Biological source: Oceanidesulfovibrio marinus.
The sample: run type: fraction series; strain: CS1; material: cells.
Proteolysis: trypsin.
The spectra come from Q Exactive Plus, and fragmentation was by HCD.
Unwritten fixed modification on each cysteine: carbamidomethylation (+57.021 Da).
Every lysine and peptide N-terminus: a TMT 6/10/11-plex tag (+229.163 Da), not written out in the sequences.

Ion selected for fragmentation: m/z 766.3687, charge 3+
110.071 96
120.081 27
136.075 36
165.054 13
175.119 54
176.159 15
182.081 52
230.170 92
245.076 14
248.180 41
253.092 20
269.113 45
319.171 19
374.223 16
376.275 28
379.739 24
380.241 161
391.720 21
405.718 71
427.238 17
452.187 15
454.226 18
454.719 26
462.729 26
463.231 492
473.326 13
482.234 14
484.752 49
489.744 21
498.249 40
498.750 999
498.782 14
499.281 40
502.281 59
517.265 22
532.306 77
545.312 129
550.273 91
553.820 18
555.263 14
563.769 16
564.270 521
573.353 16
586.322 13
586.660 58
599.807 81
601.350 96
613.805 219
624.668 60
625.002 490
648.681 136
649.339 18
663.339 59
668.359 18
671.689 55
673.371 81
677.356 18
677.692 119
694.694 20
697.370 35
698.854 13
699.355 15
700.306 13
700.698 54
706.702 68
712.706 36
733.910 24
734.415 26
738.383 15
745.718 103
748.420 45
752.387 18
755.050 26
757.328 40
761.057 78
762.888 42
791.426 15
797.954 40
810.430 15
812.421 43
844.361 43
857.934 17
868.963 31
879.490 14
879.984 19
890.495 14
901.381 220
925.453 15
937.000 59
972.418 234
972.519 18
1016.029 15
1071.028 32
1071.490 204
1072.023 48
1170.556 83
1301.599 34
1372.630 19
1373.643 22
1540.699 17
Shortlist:
1) LSDQHDAMVVAGSGSMYSGR (firm, 99%)
Chemical formula: C92[13C]4H154N27[15N]O33S2
Share of listed intensity explained: 56%
Bond coverage: 15 of 19
From protein: Phosphotransacetylase family protein (DQK91_02045, A0A6P1ZLQ5)
Location: 104-123
Taxon: Oceanidesulfovibrio marinus
Residues whose order the peaks leave open: L1-D3, S15-M16, S18-G19
Marked peaks:
  110.07 immonium H
  136.08 immonium Y
  175.12 y1
  230.17 cleaved tag
  253.09 int. HD
  319.17 y3
  405.72 b5 2+
  452.19 int. QHDA
  454.23 b6-H2O 2+
  454.72 b6-NH3 2+
  463.23 b6 2+
  482.23 y4
  489.74 b7-H2O 2+
  498.75 b7 2+
  545.31 b3
  555.26 b8-H2O 2+
  564.27 b8 2+
  613.81 b9 2+
  663.34 b10 2+
  673.37 b4
  698.85 b11 2+
  699.36 b11 2+ M+1
  700.31 y6
  757.33 y7
  810.43 b5
  844.36 y8
  901.38 y9
  925.45 b6
  972.42 y10
  1071.49 y11
  1170.56 y12
  1301.60 y13
  1372.63 y14
  1373.64 y14 M+1